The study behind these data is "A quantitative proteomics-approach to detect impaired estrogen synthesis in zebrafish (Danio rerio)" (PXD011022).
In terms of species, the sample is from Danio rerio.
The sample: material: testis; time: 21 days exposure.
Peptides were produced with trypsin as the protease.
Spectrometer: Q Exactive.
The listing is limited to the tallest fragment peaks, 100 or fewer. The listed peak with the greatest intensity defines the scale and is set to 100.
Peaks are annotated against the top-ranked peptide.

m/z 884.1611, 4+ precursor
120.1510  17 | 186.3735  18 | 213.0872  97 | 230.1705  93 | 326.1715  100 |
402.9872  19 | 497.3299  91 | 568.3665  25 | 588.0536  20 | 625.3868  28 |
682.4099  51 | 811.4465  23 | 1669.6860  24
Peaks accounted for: whole tag (230.1705) | int EVP (326.1715) | b3 (497.3299) | b4 (568.3665) | b5 (625.3868) | b6 (682.4099) | b7 (811.4465)
Top candidate: [+229.1629]-APVAGGEEDDDEVPDLVENFDEASK[+229.1629]NEAN
Match confidence: toss-up